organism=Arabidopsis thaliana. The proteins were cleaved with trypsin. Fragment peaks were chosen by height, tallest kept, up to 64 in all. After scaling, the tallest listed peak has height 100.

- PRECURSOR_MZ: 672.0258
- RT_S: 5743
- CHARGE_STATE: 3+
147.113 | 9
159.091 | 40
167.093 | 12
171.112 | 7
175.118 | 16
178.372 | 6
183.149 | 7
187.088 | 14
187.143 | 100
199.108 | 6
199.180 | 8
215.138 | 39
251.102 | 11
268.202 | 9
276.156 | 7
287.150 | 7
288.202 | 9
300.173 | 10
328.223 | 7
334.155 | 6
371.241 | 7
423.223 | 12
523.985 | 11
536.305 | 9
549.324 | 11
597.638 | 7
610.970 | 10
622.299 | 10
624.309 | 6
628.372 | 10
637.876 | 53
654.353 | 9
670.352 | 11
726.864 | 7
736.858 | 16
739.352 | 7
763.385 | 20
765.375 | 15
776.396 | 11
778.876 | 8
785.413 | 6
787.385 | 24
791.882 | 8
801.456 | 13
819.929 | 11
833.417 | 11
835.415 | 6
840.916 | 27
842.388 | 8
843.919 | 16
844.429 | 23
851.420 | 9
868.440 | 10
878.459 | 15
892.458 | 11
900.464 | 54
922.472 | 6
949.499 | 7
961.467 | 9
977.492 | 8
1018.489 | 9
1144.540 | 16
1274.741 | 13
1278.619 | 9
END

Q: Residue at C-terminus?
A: K, that is, lysine.

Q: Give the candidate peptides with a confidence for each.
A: TLIITH(+57.02)SNQALNDLFEK
Confidence: 90%

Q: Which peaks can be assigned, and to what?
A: {"a2": 187.143, "y15++": 900.464, "b2": 215.138, "y13++": 787.385, "y12++": 736.858, "y14++": 843.919, "y7": 878.459, "y6": 765.375, "y3": 423.223, "y1": 147.113, "y11": 1278.619, "y4": 536.305, "y13-NH3++": 778.876, "y8": 949.499, "y2": 276.156, "b3": 328.223, "y14-NH3++": 835.415}

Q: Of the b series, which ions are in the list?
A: b2 and b3.

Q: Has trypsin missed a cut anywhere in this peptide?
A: Missed sites: 0.

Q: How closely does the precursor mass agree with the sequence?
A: The m/z calculates to 672.0250, so the error is +1.2 ppm.